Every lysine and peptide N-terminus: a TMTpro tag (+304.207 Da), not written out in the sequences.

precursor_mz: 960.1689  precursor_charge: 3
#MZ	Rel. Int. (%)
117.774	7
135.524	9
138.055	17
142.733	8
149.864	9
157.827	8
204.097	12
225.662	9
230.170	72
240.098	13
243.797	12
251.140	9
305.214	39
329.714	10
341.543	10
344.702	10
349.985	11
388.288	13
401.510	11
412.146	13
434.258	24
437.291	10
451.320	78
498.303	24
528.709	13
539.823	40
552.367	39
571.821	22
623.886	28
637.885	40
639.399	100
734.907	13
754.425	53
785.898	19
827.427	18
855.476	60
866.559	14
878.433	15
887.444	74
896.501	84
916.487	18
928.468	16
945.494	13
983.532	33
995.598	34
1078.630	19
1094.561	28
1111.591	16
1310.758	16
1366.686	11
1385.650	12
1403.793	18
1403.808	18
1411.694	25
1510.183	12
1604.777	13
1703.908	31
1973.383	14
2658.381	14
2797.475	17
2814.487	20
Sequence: EKEM(ox)PVEGQDQQTDSTK
Estimated confidence: confident, 99%
Close rivals: none found
Chemical formula: C102[13C]21H203N25[15N]6O44S | Theoretical neutral mass: 2877.4848 Da | Matched intensity: 43% | Backbone bonds with an ion: 12 of 16 | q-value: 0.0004 | From protein: RAS protein activator like 2 (Rasal2, E9PW37) | Residues: 108-124 | Species: Mus musculus | Measured neutral mass: 2877.485 Da | Order taken from the database: P5-E7, G8-D10
Fragment ions: intact tag 305.214, b1 434.258, y1 451.320, b3++ 498.303, y2 552.367, b4++ 571.821, y3 639.399, y4 754.425, y5 855.476, b2 866.559, y6 983.532, b3 995.598, y7-NH3 1094.561, y7 1111.591, b7-CH4SO 1403.808, y10 1411.694, b10-CH4SO 1703.908

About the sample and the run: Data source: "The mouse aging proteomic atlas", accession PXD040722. The biological material was derived from Mus musculus. Recorded for this sample: strain: C57BL/6J; genotype: wild type; mixed in run: ages 6, 15, 24 and 30 months. Proteins were cut into peptides with trypsin. The instrument used was Orbitrap Fusion Lumos.